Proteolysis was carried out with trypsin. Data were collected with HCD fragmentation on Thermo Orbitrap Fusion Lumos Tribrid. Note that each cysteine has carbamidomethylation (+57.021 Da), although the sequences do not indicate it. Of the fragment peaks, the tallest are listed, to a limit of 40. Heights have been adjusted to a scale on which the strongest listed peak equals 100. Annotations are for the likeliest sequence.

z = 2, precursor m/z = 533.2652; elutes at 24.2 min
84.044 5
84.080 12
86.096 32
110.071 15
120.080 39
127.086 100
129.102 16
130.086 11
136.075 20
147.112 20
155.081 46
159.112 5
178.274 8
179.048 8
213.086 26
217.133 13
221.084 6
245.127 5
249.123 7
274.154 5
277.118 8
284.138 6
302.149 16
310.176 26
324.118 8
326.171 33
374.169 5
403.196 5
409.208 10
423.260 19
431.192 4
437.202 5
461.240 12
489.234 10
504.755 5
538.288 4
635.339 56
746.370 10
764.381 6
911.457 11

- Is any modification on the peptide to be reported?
  No modification to report.

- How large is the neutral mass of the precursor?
  1064.516 Da, from (m/z − 1.00728) × 2.

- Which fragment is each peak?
  y1 +K at 147.11, y2 +Y at 310.18, y3 +L at 423.26, y4 +D at 538.29, y5 +P at 635.34, y6 +E at 764.38, y7 +F at 911.46, y8++ +P at 504.76, b2 +GP at 155.08, b3 +F at 302.15, b4 +E at 431.19, y1-H2O at 129.10, y1-NH3 at 130.09, y6-H2O at 746.37, b3-H2O at 284.14, a2 at 127.09, a3 at 274.15, a4 at 403.20, int(PD) at 213.09, int(PF-CO) at 217.13, int(PF) at 245.13, int(FE-CO) at 249.12, int(FE) at 277.12, int(PDL) at 326.17, int(PFE) at 374.17, int(PDLY) at 489.23, immonium E-H2O at 84.04, immonium K-NH3 at 84.08, immonium L/I at 86.10, immonium F at 120.08, immonium Y at 136.08

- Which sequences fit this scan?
    GPFEPDLYK (confident)

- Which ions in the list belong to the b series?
  b2, b3 and b4.